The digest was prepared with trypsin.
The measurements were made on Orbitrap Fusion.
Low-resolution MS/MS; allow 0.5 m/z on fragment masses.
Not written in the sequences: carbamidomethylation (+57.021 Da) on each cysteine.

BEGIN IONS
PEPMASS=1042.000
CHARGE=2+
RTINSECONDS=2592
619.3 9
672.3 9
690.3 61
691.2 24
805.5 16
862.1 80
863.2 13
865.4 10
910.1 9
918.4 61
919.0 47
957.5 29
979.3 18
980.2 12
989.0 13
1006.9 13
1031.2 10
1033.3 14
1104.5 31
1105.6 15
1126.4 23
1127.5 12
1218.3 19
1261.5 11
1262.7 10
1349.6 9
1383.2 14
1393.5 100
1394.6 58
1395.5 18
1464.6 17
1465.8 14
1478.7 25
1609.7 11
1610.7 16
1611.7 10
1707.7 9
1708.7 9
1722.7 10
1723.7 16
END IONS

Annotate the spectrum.
mz,ion
1393.5,y12
690.3,b6
1394.6,y12 iso1
1104.5,b10
957.5,b9
1478.7,b13
691.2,b6 iso1
1126.4,y9
979.3,y8
1464.6,y13
1105.6,b10 iso1
1465.8,y13 iso1
980.2,y8 iso1
1127.5,y9 iso1
1609.7,b14
1722.7,b15
865.4,y7
1707.7,y15
1708.7,y15 iso1
619.3,b5
672.3,b6-18
1349.6,b12

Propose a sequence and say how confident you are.
YLVDQAPGLFNMEMLIDN [very strong, 99%]